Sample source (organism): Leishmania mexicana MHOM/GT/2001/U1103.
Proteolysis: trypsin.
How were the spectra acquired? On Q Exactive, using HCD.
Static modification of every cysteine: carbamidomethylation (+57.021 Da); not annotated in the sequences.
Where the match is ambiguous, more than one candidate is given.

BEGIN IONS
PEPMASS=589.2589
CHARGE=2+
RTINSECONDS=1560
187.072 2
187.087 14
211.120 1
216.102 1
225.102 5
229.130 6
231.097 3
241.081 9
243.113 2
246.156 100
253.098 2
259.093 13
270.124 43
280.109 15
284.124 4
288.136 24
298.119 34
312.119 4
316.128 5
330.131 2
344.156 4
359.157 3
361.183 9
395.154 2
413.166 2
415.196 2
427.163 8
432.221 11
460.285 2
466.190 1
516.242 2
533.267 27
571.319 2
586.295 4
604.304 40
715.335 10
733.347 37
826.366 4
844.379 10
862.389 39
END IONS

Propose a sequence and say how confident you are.
EWEEATADAR (confidence 99%)

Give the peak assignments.
187.072 int(AD) | 229.130 y2-NH3 | 231.097 int(EE-CO) | 241.081 int(EE-H2O) | 246.156 y2 | 259.093 int(EE) | 288.136 a2 | 298.119 b2-H2O | 312.119 int(EEA-H2O) | 316.128 b2 | 330.131 int(EEA) | 344.156 y3-NH3 | 359.157 int(ATAD) | 361.183 y3 | 415.196 y4-NH3 | 427.163 b3-H2O | 432.221 y4 | 516.242 y5-NH3 | 533.267 y5 | 586.295 y6-H2O | 604.304 y6 | 715.335 y7-H2O | 733.347 y7 | 844.379 y8-H2O | 862.389 y8

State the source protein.
Calpain catalytic domain-containing protein (LmxM_30_0440_1, E8NHG6), residues 390 to 399 (other genes whose proteins hold it: 1).

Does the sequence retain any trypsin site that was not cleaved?
No site was missed.